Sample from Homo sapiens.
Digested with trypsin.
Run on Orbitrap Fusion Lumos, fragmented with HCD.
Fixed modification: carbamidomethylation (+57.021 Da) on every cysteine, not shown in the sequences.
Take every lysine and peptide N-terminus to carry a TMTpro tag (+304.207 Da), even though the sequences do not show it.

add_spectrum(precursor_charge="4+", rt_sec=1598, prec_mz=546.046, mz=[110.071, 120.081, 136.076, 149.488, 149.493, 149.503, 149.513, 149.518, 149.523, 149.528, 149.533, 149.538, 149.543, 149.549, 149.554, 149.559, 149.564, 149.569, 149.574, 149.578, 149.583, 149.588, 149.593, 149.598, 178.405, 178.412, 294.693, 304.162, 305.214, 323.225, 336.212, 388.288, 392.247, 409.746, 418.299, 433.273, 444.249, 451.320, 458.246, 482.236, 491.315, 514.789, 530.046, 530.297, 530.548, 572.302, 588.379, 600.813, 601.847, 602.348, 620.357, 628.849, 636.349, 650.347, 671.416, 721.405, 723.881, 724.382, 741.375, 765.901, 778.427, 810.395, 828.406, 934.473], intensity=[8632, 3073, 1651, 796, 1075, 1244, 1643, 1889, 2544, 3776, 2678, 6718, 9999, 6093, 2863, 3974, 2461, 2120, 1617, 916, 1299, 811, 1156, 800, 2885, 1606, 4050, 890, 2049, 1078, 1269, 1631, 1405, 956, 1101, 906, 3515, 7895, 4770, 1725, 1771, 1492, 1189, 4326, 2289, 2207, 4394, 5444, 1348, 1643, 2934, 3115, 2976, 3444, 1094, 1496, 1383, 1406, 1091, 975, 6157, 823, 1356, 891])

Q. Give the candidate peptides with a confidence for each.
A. SVETGHLDGVFM[+15.9949]HK - confident, 99%

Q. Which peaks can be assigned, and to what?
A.
| m/z | ion |
|---|---|
| 110.071 | immonium H |
| 120.081 | immonium F |
| 294.693 | y2(2+) |
| 305.214 | whole tag |
| 392.247 | b1 |
| 451.320 | y1 |
| 458.246 | b6(2+) |
| 491.315 | b2 |
| 514.789 | b7(2+) |
| 530.046 | parent-CH4SO(4+) |
| 572.302 | b8(2+) |
| 588.379 | y2 |
| 600.813 | b9(2+) |
| 602.348 | b3-H2O |
| 620.357 | b3 |
| 650.347 | b10(2+) |
| 671.416 | y3-CH4SO |
| 721.405 | b4 |
| 723.881 | b11(2+) |
| 724.382 | b11(2+) M+1 |
| 778.427 | b5 |

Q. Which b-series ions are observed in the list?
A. b1, b2, b3, b4, b5, b6, b7, b8, b9, b10 and b11.